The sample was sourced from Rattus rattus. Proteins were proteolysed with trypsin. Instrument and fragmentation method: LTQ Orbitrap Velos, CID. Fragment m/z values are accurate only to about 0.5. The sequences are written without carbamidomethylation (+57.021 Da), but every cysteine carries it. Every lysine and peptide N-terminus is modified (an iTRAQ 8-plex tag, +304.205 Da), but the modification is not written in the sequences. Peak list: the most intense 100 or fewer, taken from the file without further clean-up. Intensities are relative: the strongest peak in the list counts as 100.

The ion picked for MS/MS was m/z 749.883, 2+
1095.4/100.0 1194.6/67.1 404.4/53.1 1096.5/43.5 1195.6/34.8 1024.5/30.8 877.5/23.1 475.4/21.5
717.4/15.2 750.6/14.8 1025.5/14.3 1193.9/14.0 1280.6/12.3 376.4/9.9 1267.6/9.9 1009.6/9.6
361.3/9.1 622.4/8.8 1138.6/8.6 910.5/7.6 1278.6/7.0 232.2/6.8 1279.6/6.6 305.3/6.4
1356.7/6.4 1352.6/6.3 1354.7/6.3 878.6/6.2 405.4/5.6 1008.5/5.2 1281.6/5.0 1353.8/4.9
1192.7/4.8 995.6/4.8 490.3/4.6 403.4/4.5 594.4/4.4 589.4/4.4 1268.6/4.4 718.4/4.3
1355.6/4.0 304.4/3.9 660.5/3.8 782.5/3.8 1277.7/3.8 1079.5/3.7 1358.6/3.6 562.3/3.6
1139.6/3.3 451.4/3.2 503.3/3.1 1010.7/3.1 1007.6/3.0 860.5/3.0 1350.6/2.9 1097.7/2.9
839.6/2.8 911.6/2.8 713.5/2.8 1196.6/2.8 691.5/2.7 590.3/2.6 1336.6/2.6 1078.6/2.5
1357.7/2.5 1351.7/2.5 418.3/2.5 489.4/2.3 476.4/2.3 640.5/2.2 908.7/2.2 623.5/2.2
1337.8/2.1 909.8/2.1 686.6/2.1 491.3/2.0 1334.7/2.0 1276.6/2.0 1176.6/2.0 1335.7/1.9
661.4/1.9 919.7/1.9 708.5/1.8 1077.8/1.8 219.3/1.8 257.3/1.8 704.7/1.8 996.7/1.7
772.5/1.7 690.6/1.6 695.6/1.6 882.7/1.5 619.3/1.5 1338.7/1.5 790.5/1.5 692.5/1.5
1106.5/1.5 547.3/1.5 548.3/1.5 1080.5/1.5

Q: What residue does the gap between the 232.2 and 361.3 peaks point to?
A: A difference of 129.1 is observed; it matches glutamate (E), residue mass 129.0.

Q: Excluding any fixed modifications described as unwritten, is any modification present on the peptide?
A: No, there is none to report.

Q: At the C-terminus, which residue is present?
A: Arginine (R).

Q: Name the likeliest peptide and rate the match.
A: VAFCGAVEEGR
Certainty: 99%

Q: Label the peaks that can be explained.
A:
232.2,y2+
361.3,y3+
376.4,a1+
404.4,b1+
405.4,b1+ iso1
475.4,b2+
476.4,b2+ iso1
490.3,y4+
491.3,y4+ iso1
589.4,y5+
594.4,a3+
622.4,b3+
623.5,b3+ iso1
660.5,y6+
661.4,y6+ iso1
717.4,y7+
718.4,y7+ iso1
782.5,b4+
860.5,y8-NH3+
877.5,y8+
878.6,y8+ iso1
910.5,b6+
911.6,b6+ iso1
1009.6,b7+
1010.7,b7+ iso1
1024.5,y9+
1025.5,y9+ iso1
1078.6,y10-NH3+
1095.4,y10+
1096.5,y10+ iso1
1138.6,b8+
1139.6,b8+ iso1
1267.6,b9+
1268.6,b9+ iso1

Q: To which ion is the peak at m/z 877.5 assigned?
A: You are looking at y8+ at m/z 877.5, which corresponds to the last 8 residues (CGAVEEGR), charge 1+.

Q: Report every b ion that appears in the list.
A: b1, b2, b3, b4, b6, b7, b8 and b9.